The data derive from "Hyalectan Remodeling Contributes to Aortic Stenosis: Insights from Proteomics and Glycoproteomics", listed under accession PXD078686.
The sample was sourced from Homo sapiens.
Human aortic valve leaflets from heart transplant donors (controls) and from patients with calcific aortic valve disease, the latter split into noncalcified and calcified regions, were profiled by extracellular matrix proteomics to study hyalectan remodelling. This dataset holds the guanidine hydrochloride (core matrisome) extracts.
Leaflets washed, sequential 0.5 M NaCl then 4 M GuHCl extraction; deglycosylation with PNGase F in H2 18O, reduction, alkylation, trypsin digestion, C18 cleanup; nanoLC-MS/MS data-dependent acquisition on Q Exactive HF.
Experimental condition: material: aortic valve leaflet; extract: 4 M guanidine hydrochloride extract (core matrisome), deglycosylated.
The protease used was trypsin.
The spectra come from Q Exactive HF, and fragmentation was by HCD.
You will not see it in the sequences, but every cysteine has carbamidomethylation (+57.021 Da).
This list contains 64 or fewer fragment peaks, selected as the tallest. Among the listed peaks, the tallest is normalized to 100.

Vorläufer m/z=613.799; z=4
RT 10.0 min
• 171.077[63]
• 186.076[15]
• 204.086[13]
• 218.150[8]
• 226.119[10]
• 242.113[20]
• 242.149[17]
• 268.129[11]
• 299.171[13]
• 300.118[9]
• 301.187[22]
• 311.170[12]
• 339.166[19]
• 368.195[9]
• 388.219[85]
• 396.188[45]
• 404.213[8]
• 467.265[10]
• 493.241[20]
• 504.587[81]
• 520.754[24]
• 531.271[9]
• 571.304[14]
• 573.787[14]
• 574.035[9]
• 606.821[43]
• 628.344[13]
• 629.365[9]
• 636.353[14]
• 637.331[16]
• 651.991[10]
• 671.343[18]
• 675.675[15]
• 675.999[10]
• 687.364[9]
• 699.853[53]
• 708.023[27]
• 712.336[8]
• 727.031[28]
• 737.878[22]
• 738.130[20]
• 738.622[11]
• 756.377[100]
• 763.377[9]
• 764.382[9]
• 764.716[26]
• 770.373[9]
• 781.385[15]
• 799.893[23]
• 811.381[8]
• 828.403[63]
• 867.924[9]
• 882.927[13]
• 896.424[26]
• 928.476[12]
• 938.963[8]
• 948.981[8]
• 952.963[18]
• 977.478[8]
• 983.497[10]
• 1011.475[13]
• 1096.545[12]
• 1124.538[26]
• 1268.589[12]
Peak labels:
internal P[Oxidation]G 171.077
y2 218.150
internal GP[Oxidation]A 242.113
internal P[Oxidation]K 242.149
internal GP[Oxidation]K 299.171
internal P[Oxidation]GE 300.118
y4 388.219
y16^3 504.587
y12^2 571.304
y13^2 606.821
y7 629.365
y21^3 651.991
y14^2 671.343
y22^3 675.675
y15^2 699.853
y16^2 756.377
y17^2 799.893
y18^2 828.403
y10 928.476
y20^2 948.981
y21^2 977.478
Top hit: GSP[Oxidation]GP[Oxidation]AGP[Oxidation]KGSP[Oxidation]GEAGRP[Oxidation]GEAGLP[Oxidation]GAK
Reliability: likely
Runners-up: none